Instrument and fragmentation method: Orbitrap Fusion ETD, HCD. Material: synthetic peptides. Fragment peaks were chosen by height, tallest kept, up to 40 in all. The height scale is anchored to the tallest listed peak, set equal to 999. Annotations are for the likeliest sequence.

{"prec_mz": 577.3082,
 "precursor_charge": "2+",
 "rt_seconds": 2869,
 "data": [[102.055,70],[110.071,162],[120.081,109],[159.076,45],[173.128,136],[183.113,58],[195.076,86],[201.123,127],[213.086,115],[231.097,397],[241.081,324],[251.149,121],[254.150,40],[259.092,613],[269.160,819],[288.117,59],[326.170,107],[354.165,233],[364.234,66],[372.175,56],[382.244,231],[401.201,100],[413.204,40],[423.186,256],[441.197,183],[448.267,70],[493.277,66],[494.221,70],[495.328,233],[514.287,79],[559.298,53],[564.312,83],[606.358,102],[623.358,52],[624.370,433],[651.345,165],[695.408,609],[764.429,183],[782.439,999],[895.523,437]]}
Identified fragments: 269.160 is y2, 382.244 is y3, 495.328 is y4, 624.370 is y5, 695.408 is y6, 782.439 is y7, 895.523 is y8, 448.267 is y8 2+, 259.092 is b2, 372.175 is b3, 251.149 is y2-H2O, 364.234 is y3-H2O, 606.358 is y5-H2O, 764.429 is y7-H2O, 241.081 is b2-H2O, 354.165 is b3-H2O, 441.197 is b4-H2O, 102.055 is a1, 231.097 is a2, 159.076 is int SA, 173.128 is int LS-CO, 183.113 is int LS-H2O, 201.123 is int LS, 288.117 is int SAE, 401.201 is int ELSA, 493.277 is int ELLH, 110.071 is imm. H
Leading candidate: EELSAELLHL
Reliability: 99%
Modifications: none
Formula: C51H84N12O18
Matched intensity: 85%
Bonds covered: 7 of 9
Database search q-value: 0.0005
Neutral mass: 1152.602 Da
Peptide ends: one end was not made by the enzyme